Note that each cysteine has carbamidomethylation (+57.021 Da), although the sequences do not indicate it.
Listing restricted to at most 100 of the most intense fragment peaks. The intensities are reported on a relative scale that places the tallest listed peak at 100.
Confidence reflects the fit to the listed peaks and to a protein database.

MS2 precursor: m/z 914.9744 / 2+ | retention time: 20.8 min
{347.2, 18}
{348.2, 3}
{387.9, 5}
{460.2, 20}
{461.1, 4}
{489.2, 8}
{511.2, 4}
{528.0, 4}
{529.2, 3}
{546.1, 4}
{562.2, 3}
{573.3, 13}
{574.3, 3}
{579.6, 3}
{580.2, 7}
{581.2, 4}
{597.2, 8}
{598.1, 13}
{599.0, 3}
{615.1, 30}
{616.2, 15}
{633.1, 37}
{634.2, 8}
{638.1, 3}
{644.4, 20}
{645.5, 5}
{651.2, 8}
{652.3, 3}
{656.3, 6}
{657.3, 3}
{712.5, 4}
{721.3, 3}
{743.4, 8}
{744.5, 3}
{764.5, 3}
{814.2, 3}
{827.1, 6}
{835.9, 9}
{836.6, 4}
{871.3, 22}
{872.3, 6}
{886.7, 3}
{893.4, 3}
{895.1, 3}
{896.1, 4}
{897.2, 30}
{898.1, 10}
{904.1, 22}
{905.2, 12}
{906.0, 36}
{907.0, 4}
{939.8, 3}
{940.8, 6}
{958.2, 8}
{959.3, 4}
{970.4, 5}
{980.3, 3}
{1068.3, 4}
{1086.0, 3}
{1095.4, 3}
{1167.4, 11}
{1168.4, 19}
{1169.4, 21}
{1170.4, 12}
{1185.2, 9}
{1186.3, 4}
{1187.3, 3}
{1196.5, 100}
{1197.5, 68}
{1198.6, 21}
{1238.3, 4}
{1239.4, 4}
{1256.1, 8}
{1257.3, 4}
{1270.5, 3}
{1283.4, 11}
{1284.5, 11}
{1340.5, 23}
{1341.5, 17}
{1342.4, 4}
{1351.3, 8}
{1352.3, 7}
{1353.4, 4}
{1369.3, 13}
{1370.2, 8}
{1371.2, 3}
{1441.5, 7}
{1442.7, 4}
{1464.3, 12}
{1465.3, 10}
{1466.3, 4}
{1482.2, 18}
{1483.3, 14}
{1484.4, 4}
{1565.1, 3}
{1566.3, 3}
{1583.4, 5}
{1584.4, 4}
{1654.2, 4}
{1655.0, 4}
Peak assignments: y3 at 347.2, y4 at 460.2, b5 at 489.2, b6-H2O at 528.0, b6 at 546.1, y5 at 573.3, y5 M+1 at 574.3, b7-H2O at 615.1, b7 at 633.1, b7 M+1 at 634.2, y6 at 644.4, y6 M+1 at 645.5, y7 at 743.4, y7 M+1 at 744.5, y16 2+ at 835.9, y8 at 871.3, y8 M+1 at 872.3, parent-H2O 2+ at 906.0, b10 at 958.2, b10 M+1 at 959.3, y9 at 970.4, b11-H2O at 1068.3, b12-H2O at 1167.4, b12-NH3 at 1168.4, b12 at 1185.2, b12 M+1 at 1186.3, y11 at 1196.5, y11 M+1 at 1197.5, b13-H2O at 1238.3, b13-NH3 at 1239.4, y12 at 1283.4, y13 at 1340.5, y13 M+1 at 1341.5, b14 at 1369.3, b14 M+1 at 1370.2
Putative peptide: SANDTGSPEVQVALLTAR (firm)
Mass error: +0.9 ppm | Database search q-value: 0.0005 | Order not shown by the fragments: S1-A2, N3-T5, P8-E9, T16-R18

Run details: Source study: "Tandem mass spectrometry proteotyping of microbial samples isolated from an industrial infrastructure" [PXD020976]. The peptides result from digestion with trypsin. Source instrument: LTQ Orbitrap. Fragment m/z values are accurate only to about 0.5.